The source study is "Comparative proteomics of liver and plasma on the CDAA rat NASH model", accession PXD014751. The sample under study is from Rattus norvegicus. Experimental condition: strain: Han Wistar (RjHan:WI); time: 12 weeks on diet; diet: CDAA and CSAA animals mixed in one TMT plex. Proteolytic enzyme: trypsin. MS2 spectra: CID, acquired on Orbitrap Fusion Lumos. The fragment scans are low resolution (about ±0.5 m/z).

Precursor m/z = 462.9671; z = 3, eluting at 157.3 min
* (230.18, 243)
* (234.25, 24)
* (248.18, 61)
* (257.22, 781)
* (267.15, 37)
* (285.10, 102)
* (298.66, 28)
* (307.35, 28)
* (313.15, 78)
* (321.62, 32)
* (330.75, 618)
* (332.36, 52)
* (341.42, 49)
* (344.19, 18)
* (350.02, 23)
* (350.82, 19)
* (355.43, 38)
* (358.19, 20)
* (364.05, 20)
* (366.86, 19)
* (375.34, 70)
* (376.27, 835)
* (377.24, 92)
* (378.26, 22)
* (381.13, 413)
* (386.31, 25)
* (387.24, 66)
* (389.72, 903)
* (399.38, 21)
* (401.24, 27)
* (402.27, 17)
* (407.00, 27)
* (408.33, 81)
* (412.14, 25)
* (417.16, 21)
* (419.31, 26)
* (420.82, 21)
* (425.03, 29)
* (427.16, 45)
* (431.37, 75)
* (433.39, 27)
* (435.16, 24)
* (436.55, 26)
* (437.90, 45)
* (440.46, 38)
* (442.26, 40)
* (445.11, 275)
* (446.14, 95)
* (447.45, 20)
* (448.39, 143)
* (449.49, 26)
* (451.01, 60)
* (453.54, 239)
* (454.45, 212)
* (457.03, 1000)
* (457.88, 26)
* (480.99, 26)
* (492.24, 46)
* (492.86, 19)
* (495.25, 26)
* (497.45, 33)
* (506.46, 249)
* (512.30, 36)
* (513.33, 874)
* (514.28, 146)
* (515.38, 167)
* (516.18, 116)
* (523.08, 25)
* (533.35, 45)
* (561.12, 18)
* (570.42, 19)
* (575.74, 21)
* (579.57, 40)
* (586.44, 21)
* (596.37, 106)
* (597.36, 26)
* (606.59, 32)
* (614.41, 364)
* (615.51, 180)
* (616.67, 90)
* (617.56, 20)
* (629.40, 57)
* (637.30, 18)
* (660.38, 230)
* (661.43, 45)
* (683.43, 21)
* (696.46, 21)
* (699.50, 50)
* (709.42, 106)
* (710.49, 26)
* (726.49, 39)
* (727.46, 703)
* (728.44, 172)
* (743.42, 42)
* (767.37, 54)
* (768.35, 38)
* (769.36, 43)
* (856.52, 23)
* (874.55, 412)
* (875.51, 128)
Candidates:
1. [TMT6plex]-LIGTIFHK[TMT6plex] (confidence 98%)
Modifications: a TMT 6/10/11-plex tag on the N-terminus and a TMT 6/10/11-plex tag on K8
Chemical formula: C61[13C]8H113N13[15N]2O14
Calculated monoisotopic mass: 1385.8801 Da
Error: -0.4 ppm
Explained intensity: 54%
Cleavages seen: 3 of 7
Organism: Rattus norvegicus
Cleavage: one end was not made by the enzyme
Order not shown by the fragments: L1-T4, F6-H7
Peak assignments: [(376.27, "y1"), (660.38, "y3"), (330.75, "y3^2+"), (387.24, "y4^2+"), (614.41, "b4"), (727.46, "b5"), (506.46, "b7^2+"), (596.37, "b4-H2O"), (257.22, "y2^2+ or b3^2+"), (513.33, "y2 or b3"), (874.55, "y5 or b6"), (457.03, "precursor-H2O^3+"), (377.24, "y1 isotope"), (597.36, "b4-H2O isotope"), (615.51, "b4 isotope"), (661.43, "y3 isotope"), (728.44, "b5 isotope")]